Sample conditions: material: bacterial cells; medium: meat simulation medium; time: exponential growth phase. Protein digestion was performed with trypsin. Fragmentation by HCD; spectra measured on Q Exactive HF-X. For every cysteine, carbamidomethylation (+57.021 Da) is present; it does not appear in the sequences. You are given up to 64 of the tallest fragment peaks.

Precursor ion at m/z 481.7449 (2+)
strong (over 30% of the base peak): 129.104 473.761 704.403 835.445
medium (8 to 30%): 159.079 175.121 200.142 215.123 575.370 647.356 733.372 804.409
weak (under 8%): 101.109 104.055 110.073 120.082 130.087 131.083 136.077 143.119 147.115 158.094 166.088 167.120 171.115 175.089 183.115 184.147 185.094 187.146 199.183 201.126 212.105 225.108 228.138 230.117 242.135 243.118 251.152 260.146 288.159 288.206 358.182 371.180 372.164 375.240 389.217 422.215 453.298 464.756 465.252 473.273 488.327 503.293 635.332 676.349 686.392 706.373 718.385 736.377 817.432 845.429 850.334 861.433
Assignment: TGAGTWVDR
Certainty: 0.99
PTMs: none; Formula: C41H63N13O14; Theoretical neutral mass: 961.4617 Da; Mass error: +14.0 ppm; Matched intensity: 17%; Cleavages seen: 6 of 8; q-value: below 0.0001; Taxon: Carnobacterium divergens; Measured neutral mass: 961.475 Da
Peak labels:
- a2, 131.083
- y1-17, 158.094
- b2, 159.079
- y1, 175.121
- b3-18, 212.105
- b3, 230.117
- y6-18^2, 358.182
- y3, 389.217
- y8-18^2, 422.215
- y5, 676.349
- y6, 733.372
- y7, 804.409
- y8, 861.433
Likely interfering peptide: KMESLSIR, charge 2, m/z 482.28; its peaks: b2 260.146, y2 288.206, y3 375.240, y4 488.327, y6 704.403, y7 835.445